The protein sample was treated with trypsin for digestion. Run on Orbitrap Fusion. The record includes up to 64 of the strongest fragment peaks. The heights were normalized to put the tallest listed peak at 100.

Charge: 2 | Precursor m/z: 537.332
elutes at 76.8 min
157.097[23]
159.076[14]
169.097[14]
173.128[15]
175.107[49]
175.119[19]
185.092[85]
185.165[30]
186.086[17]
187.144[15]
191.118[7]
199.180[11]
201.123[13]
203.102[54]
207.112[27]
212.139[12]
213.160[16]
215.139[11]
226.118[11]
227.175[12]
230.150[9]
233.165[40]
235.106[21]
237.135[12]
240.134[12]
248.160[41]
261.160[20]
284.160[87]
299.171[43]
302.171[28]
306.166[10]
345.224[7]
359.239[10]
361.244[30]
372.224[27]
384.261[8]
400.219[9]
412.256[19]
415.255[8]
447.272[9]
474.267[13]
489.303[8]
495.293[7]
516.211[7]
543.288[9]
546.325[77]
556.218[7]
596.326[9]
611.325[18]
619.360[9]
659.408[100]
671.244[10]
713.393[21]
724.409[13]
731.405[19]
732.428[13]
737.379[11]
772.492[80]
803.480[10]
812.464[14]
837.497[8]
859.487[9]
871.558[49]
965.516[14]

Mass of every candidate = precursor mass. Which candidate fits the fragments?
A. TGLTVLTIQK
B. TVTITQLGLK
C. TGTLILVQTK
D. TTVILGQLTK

Candidate D. b and y ions matched in the spectrum: 2 for A, 5 for B, 2 for C and 10 for D.

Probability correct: 99%
Fragment annotation: int(TV-CO) 173.128, a2 175.107, b2-H2O 185.092, int(VI-CO) 185.165, int(GQ) 186.086, int(LT-CO) 187.144, int(IL-CO) 199.180, int(TV) 201.123, b2 203.102, int(VI) 213.160, int(LT) 215.139, int(IL) 227.175, y2-H2O 230.150, y2 248.160, b3-H2O 284.160, int(LGQ) 299.171, b3 302.171, y3 361.244, int(GQLT) 400.219, int(ILGQ) 412.256, b4 415.255, y4 489.303, y5 546.325, y6 659.408, y7 772.492, y8 871.558